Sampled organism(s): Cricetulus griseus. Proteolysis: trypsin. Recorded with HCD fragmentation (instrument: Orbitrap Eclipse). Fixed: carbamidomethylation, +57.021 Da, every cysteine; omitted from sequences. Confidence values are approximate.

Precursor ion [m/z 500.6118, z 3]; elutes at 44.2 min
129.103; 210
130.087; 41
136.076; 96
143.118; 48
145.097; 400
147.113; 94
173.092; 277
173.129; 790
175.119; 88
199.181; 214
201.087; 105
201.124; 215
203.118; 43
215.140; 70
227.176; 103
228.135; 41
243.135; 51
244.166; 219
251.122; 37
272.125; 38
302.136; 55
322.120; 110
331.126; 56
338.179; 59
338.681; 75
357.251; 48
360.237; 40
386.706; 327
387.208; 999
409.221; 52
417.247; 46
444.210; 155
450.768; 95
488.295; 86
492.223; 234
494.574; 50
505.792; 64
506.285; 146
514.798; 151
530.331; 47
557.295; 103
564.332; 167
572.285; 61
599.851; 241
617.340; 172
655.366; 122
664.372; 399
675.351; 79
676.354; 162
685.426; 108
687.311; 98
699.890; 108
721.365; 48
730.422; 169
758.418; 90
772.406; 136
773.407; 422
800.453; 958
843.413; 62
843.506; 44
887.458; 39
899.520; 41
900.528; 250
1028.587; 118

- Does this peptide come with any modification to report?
  No, there is none to report.

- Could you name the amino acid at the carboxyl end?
  That is lysine (K).

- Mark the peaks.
  y1 147.113; y3 360.237; y4 488.295; y5 617.340; y6 730.422; y7 843.506; y8 900.528; y8^2 450.768; y9 1028.587; y9^2 514.798; y10^2 564.332; y11^2 599.851; y12^2 664.372; y13^2 699.890; b2 173.092; b3 302.136; y1-H2O 129.103; y1-NH3 130.087; y9-H2O^2 505.792; y9-NH3^2 506.285; y12-H2O^2 655.366; a2 145.097; AEA internal 272.125

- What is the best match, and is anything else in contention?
  #1 TAEAVQGLLEQGRK | 99%
Apparently also in the isolation window: TVDSQLLPK (2+), giving b2 201.124; y2 244.166; y3 357.251; y6 685.426; y7 800.453; y8 899.520